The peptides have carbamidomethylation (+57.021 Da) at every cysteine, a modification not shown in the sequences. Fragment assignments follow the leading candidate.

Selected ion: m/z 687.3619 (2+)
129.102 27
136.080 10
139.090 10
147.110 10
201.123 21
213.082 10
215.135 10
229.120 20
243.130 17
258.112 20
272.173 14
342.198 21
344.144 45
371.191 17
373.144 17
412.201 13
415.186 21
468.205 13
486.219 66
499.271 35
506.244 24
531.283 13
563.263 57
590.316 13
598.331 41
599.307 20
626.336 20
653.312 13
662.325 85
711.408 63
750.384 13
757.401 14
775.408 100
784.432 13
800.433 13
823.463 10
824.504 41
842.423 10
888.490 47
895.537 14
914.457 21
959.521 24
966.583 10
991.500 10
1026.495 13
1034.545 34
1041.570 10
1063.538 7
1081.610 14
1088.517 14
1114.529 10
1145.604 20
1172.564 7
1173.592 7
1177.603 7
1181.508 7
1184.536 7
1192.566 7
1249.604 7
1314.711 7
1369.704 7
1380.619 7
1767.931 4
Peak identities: a2 201.12 | b2 229.12 | int(DAA) 258.11 | y2 272.17 | b3 344.14 | int(LDAA) 371.19 | b4 415.19 | b5-H2O 468.21 | b5 486.22 | y4 506.24 | y5 563.26 | y6-CH4SO 598.33 | b6 599.31 | y6 662.33 | y7-H2O 757.40 | y7 775.41 | y8-CH4SO 824.50 | y8 888.49 | y9-CH4SO 895.54 | y9 959.52 | y10-CH4SO 966.58 | y11-CH4SO 1081.61 | y11 1145.60
Candidate sequences:
  DLDAAILVGSM(ox)PR, probability 0.99
PTMs: oxidation on M11; Formula: C58H100N16O20S; Calculated monoisotopic mass: 1372.7021 Da; Precursor mass error: +5.2 ppm; Bond coverage: 9 of 12; Precursor neutral mass: 1372.709 Da; Order taken from the database: D1-L2, S10-M11, P12-R13

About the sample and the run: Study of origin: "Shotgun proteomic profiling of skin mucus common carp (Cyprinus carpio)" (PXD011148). Sample source (organism): Cyprinus carpio. Conditions of this sample: material: skin mucus; treatment: Ichthyophthirius multifiliis exposure by cohabitation; time: 1 day post-exposure; group: exposed 1 day. enzyme=trypsin. The data come from TripleTOF 5600.